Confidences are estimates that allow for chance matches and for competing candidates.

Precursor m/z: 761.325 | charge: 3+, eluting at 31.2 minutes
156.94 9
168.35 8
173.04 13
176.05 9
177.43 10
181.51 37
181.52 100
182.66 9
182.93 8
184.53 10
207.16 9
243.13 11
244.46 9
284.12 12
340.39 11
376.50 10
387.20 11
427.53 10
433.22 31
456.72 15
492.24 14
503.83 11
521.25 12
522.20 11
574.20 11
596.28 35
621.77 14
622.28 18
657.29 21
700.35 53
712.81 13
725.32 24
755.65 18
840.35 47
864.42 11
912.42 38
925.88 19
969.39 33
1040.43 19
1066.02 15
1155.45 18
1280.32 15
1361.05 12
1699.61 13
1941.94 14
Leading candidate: RPSLMDPDAGSDAEDEYGNSR
Match confidence: high, 99%
Modifications: none; Calculated monoisotopic mass: 2280.9553 Da; Bonds covered: 10 of 20; Source protein: PF6 protein (CHLRE_10g434400v5, Q9ATK5); Residues: 1557-1577; Protein's organism: Chlamydomonas reinhardtii; Order not fixed by the main ion series: R1-D6, P7-D8, G10-S11, G18-R21
Peaks accounted for: 284.12 int(PDA), 433.22 y4, 456.72 b8++, 492.24 b9++, 596.28 y5, 621.77 b12++, 622.28 b12++ M+1, 657.29 b13++, 700.35 b6, 712.81 b14-H2O++, 725.32 y6, 755.65 precursor-NH3+++, 840.35 y7, 912.42 b8, 969.39 y8, 1040.43 y9, 1155.45 y10

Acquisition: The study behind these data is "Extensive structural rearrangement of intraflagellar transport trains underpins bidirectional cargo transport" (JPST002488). Source species: Chlamydomonas reinhardtii. Conditions of this sample: strain: CC-4422 (dhc1b-3, mt+); genotype: dhc1b-3 temperature-sensitive dynein-2 heavy chain mutant; material: cilia; treatment: 34 °C for 10 hours, in situ DSSO cross-linking; medium: Tris-acetate-phosphate (TAP); extract: DSSO cross-linked peptides, size exclusion chromatography fraction; fraction: SEC C4. The sample was digested using trypsin. The data come from Orbitrap Eclipse.